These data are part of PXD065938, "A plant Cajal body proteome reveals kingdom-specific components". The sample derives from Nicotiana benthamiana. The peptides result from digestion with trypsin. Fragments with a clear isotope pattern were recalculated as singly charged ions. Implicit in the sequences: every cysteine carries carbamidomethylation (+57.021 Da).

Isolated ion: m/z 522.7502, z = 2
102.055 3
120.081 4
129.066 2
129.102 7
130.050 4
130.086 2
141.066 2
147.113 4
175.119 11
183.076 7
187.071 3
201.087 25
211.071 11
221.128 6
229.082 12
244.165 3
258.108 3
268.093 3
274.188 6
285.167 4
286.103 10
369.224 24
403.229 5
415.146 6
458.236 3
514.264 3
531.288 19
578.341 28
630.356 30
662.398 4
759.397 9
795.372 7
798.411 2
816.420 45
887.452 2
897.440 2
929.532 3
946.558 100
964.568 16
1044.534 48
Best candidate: (ac)-DAGEVQEVR
Est. probability: 80%
Other contenders: something else (confidence 20%)
Precursor neutral mass: 1043.486 Da
Fragment matches: imm(E) at 102.055, int. AG at 129.066, a1 at 130.050, y1 at 175.119, int. GE at 187.071, a2 at 201.087, b2-H2O at 211.071, b2 at 229.082, a3 at 258.108, b3-H2O at 268.093, y2 at 274.188, b3 at 286.103, y3 at 403.229, b4 at 415.146, y4-NH3 at 514.264, y4 at 531.288, y5 at 630.356, y6 at 759.397, y7-H2O at 798.411, y7 at 816.420, y8 at 887.452